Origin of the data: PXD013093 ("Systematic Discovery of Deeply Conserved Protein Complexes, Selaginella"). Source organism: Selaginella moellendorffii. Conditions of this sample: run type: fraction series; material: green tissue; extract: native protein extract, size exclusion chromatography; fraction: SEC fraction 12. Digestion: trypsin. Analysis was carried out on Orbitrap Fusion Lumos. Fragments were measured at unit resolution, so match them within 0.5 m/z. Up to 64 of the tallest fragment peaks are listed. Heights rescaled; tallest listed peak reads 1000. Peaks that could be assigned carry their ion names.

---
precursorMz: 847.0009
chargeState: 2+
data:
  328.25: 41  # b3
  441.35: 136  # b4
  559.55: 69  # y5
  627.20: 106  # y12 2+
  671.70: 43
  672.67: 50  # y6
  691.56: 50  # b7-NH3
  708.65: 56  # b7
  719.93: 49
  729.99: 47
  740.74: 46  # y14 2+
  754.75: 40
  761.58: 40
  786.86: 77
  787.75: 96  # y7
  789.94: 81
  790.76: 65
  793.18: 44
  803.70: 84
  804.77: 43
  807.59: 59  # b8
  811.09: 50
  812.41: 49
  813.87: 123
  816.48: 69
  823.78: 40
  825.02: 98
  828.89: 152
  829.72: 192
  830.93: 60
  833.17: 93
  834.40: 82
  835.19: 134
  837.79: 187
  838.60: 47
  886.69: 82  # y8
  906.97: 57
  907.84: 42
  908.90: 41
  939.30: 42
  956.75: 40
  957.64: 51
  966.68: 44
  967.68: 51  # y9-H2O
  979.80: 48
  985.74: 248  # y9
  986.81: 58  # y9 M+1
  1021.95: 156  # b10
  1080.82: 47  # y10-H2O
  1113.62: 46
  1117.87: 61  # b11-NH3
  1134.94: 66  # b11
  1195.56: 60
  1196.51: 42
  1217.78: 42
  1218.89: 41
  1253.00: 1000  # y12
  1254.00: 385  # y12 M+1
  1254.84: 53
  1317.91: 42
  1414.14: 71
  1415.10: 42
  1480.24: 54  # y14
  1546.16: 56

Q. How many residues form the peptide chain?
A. Number of residues: 16.

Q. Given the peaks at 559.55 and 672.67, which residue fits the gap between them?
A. The residue matching the gap of 113.12 is leucine or isoleucine (L/I), residue mass 113.08.

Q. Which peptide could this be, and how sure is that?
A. NVNLPGIVVDLPTITK - near certain

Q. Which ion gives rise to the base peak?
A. For m/z 1253.00, the assignment is y12: the last 12 residues (PGIVVDLPTITK), charge 1+.

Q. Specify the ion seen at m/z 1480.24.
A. m/z 1480.24 corresponds to y14, i.e. the last 14 residues (NLPGIVVDLPTITK), charge 1+.

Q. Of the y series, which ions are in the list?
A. y5, y6, y7, y8, y9, y12 and y14.